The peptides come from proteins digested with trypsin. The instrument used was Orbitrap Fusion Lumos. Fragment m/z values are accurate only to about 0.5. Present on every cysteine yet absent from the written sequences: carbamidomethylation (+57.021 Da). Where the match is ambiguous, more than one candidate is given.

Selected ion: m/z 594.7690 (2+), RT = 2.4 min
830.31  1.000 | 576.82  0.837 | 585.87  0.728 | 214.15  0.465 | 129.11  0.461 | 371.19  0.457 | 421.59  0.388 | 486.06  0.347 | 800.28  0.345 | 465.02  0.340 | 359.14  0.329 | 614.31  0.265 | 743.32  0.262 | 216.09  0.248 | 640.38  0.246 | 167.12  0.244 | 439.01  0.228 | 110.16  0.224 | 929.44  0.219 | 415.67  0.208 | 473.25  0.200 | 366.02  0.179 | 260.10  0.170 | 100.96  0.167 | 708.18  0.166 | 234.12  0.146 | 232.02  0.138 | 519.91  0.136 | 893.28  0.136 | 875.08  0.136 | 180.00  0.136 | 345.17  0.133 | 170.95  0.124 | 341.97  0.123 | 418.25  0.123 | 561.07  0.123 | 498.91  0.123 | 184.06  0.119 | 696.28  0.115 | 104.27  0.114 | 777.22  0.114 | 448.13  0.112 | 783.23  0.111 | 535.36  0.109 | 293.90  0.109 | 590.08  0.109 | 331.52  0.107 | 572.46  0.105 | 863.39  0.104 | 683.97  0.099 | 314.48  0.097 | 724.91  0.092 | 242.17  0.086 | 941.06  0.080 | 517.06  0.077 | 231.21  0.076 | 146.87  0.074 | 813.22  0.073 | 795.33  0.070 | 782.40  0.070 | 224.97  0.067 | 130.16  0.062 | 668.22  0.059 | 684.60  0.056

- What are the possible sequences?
  QMVSEQDHSK - almost certain, 99%

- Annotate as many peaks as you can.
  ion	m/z
imm. H	110.16
y1-18	129.11
y2-18	216.09
a2	232.02
y2	234.12
b2-18	242.17
b2	260.10
b3	359.14
y3	371.19
y7(2+)	415.67
a4	418.25
y8(2+)	465.02
y4	486.06
p-18(2+)	585.87
y5	614.31
y6	743.32
b7-18	800.28
y7-17	813.22
y7	830.31
y8	929.44